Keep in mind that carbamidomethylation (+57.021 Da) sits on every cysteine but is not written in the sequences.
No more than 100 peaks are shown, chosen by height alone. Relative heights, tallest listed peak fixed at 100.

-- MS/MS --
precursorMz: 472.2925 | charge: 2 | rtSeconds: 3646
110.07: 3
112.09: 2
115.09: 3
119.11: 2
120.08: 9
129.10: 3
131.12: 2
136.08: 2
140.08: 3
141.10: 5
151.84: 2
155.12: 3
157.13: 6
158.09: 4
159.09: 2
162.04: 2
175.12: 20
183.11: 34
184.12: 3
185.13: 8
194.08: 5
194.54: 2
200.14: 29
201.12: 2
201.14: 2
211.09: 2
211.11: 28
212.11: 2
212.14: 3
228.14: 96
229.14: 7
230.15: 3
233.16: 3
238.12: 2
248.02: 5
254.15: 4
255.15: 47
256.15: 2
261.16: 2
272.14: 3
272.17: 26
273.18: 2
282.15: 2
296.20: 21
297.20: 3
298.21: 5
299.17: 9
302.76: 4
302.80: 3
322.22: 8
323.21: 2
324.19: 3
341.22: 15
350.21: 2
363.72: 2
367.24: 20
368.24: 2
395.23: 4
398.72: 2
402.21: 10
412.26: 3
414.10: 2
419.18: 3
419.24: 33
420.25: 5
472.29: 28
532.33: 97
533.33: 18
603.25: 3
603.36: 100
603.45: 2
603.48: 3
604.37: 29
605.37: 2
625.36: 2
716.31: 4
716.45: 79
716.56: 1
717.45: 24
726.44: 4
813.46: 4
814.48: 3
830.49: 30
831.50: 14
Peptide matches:
1. LNLALFPR (firm)
PTMs: none; Chemical formula: C45H74N12O10; Calculated mass: 942.5651 Da; Precursor error: +5.7 ppm; Matched intensity: 80%
Annotation:
  603.36 y5
  532.33 y4
  228.14 b2
  716.45 y6
  255.15 y2-NH3
  419.24 y3
  830.49 y7
  604.37 y5 isotope
  200.14 a2
  472.29 prec++
  211.11 b2-NH3
  272.17 y2
  717.45 y6 isotope
  175.12 y1
  533.33 y4 isotope
  341.22 b3
  831.50 y7 isotope
  402.21 y3-NH3
  299.17 NLA internal
  120.08 imm F
  185.13 LA internal
  229.14 b2 isotope
  157.13 LA-CO internal
  298.21 LAL internal
  420.25 y3 isotope
  813.46 y7-NH3
  395.23 b4-NH3
  158.09 y1-NH3
  412.26 b4
  324.19 b3-NH3
  201.14 a2 isotope
  323.21 b3-H2O
  273.18 y2 isotope
  112.09 imm R-NH3
  212.11 b2-NH3 isotope
  256.15 y2-NH3 isotope
  605.37 y5 2nd isotope

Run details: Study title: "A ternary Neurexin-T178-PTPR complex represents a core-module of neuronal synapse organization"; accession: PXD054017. The study's record names Mus musculus and Rattus norvegicus. Peptides were produced with trypsin as the protease. The spectra were recorded with HCD fragmentation.